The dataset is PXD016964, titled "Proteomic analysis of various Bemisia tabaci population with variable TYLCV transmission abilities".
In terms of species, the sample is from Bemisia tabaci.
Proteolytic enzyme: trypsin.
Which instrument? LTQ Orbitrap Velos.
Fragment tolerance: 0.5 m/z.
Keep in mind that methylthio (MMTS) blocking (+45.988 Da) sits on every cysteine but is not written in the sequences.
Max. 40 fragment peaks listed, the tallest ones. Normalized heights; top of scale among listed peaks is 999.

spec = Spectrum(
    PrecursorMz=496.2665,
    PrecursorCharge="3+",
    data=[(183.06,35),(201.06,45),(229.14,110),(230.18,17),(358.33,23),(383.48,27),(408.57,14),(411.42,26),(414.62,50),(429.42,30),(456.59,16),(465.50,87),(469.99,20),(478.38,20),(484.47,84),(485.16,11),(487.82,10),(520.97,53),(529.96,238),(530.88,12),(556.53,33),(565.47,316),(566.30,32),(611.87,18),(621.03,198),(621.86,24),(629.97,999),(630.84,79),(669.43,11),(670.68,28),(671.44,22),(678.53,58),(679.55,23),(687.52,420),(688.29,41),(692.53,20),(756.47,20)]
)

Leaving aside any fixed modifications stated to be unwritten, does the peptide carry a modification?
No modifications to list.

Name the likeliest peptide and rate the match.
- LDEAENNALKGGKK, 99%

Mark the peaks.
b2 (229.14), b3 (358.33), b4-18 (411.42), y9^2 (465.50), y10-18^2 (520.97), y10^2 (529.96), y11^2 (565.47), y12-18^2 (621.03), y12^2 (629.97), y13-18^2 (678.53), y13^2 (687.52)

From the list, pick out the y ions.
y9, y10, y11, y12 and y13.

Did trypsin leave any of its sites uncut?
missed=2; after K10 and K13.